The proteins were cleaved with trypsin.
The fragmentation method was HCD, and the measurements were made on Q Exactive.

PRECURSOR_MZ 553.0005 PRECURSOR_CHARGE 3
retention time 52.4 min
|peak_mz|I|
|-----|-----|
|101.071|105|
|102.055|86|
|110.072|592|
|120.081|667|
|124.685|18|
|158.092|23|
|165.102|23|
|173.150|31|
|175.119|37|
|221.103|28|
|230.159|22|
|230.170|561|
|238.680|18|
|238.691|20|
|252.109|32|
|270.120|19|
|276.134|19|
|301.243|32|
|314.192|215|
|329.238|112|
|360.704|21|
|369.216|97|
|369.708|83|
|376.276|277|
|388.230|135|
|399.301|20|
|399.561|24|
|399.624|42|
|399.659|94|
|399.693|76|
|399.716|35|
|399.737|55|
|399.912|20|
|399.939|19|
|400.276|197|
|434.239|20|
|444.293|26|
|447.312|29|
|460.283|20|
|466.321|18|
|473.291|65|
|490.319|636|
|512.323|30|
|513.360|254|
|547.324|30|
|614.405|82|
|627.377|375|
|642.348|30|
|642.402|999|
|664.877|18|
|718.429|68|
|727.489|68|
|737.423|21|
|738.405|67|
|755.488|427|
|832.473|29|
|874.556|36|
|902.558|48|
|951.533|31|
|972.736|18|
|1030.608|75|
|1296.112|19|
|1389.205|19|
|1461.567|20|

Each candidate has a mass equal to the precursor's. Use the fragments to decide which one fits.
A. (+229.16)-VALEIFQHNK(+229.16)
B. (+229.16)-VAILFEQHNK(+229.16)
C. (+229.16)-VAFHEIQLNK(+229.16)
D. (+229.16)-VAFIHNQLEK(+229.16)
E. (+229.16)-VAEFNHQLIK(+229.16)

Option A. In terms of matched b and y ions, the counts are 12 for A, 10 for B, 5 for C, 4 for D and 4 for E.

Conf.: 99%
Peak labels:
642.40	b(4)
120.08	Imm-F
490.32	y(2)
110.07	Imm-H
230.17	whole tag
755.49	b(5)
627.38	y(3)
376.28	y(1)
513.36	b(3)
314.19	y(3)++
400.28	b(2)
329.24	b(1)
101.07	Imm-Q
102.06	Imm-E
369.71	y(4)-NH3++
614.41	a(4)
1030.61	b(7)
727.49	a(5)
738.41	y(4)-NH3
473.29	y(2)-NH3
902.56	b(6)
874.56	a(6)
252.11	HN internal
301.24	a(1)
547.32	precursor-NH3+++
737.42	y(4)-H2O
276.13	FQ internal
664.88	y(9)++